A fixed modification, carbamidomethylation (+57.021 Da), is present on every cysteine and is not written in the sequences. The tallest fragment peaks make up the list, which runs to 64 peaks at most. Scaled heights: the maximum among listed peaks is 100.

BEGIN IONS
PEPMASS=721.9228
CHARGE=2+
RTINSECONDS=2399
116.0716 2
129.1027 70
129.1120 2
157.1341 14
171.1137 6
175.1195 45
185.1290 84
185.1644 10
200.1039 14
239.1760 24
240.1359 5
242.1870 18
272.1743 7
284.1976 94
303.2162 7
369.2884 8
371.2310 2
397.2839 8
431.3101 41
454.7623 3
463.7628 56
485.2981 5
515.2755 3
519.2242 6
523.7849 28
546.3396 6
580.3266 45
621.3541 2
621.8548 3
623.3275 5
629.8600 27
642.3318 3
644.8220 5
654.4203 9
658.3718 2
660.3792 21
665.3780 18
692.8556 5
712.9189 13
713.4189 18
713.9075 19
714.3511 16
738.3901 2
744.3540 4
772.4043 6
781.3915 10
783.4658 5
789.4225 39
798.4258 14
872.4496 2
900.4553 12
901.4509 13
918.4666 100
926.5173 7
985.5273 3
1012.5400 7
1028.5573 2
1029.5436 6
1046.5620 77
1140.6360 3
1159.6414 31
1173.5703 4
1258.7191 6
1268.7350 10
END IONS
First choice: LAVLKEENDKKR (prob. 0.99)
Monoisotopic mass: 1441.8253 Da | Precursor error: +4.0 ppm | Intensity explained: 73% | Backbone bonds with an ion: 11 of 11 | Protein match: Tyrosine-protein kinase BAZ1B (BAZ1B, Q9UIG0)
Fragment annotation: 157.13 [a2] | 171.11 [internal-AV] | 175.12 [y1] | 185.13 [b2] | 242.19 [internal-LK] | 284.20 [b3] | 303.22 [y2] | 369.29 [a4] | 371.23 [internal-LKE] | 397.28 [b4] | 431.31 [y3] | 515.28 [y8-17^2] | 523.78 [y8^2] | 546.34 [y4] | 580.33 [y9^2] | 621.35 [y10-17^2] | 621.85 [y10-17^2+i] | 629.86 [y10^2] | 654.42 [b6] | 660.38 [y5] | 665.38 [y11^2] | 712.92 [prec-18^2] | 713.42 [prec-17^2] | 772.40 [y6-17] | 783.47 [b7] | 789.42 [y6] | 900.46 [y7-18] | 901.45 [y7-17] | 918.47 [y7] | 1012.54 [b9] | 1028.56 [y8-18] | 1029.54 [y8-17] | 1046.56 [y8] | 1140.64 [b10] | 1159.64 [y9] | 1258.72 [y10] | 1268.74 [b11]

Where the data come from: Sample: Homo sapiens. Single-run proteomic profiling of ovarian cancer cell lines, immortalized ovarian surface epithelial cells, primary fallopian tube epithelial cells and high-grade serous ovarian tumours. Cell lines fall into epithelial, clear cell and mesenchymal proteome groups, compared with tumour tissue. Sample conditions: material: cell line; strain: PEO1. Peptides were produced with trypsin as the protease. How were the ions fragmented? By HCD.